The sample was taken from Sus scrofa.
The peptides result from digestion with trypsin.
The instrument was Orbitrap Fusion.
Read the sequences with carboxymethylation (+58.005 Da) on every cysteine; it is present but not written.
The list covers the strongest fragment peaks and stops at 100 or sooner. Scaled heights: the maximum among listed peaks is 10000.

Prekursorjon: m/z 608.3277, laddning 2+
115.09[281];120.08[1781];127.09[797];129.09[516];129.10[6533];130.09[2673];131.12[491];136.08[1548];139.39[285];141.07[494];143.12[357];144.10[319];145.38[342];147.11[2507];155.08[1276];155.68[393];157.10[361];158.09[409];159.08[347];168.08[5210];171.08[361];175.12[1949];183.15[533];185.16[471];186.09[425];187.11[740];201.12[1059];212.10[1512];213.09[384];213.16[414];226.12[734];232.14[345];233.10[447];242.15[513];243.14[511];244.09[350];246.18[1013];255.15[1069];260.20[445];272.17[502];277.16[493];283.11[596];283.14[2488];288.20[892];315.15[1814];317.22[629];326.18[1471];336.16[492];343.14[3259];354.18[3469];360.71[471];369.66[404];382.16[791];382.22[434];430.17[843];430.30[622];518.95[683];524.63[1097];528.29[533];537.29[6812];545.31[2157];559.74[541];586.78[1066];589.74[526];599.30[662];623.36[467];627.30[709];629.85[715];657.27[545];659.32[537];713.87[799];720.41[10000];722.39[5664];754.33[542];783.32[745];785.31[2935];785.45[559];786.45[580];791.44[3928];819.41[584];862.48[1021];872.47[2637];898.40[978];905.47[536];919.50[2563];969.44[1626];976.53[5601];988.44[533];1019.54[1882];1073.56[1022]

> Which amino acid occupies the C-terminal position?
The residue is arginine (R).

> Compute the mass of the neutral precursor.
Neutral mass = 2 × (m/z − 1.00728) = 1214.641 Da.

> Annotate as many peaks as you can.
y6 720.41, y11²⁺ 537.29, y10 976.53, y7 791.44, b5 354.18, y9 919.50, APGG internal 283.14, y1 175.12, F immonium 120.08, PGG internal 212.10, a5 326.18, y8 862.48, APG internal 226.12, y11-H2O²⁺ 528.29, y6²⁺ 360.71, y5 623.36, GGA internal 186.09, y1-NH3 158.09, a2 115.09

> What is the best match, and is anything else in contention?
AAPGGAAPTIFSR 0.99